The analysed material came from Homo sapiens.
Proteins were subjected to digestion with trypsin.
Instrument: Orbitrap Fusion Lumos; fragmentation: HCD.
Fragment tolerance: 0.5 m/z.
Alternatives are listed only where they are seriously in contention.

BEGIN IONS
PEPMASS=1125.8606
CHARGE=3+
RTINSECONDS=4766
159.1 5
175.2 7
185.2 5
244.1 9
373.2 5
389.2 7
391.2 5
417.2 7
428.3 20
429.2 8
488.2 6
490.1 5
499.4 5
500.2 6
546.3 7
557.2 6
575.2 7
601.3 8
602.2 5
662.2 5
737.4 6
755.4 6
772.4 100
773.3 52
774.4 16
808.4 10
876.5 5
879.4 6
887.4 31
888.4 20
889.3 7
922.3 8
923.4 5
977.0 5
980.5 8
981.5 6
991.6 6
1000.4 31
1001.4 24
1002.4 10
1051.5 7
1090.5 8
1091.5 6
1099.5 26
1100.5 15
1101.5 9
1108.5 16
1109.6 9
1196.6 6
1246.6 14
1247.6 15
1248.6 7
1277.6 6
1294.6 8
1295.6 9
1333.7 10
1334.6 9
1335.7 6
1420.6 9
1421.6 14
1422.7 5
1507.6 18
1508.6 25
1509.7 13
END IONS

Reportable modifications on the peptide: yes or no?
None to report.

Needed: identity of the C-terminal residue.
Arginine (R)

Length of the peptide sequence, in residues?
31 amino acid residues.

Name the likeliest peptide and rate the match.
1. DKEDLGTYSVSVSDTDGVSSSFVLDPEELER, 0.99

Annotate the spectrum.
y1 = 175.2, y3 = 417.2, y4 = 546.3, y6 = 772.4, y7 = 887.4, y8 = 1000.4, y9 = 1099.5, y10 = 1246.6, y11 = 1333.7, y12 = 1420.6, y13 = 1507.6, b2 = 244.1, b3 = 373.2, b4 = 488.2, b5 = 601.3, b8 = 922.3, b10 = 1108.5, b12 = 1294.6, y6-NH3 = 755.4, b10-H2O = 1090.5, b12-NH3 = 1277.6, b17-H2O 2+ = 876.5, y6 isotope = 773.3, y7 isotope = 888.4, b8 isotope = 923.4, y8 isotope = 1001.4, y9 isotope = 1100.5, b10 isotope = 1109.6, y11 isotope = 1334.6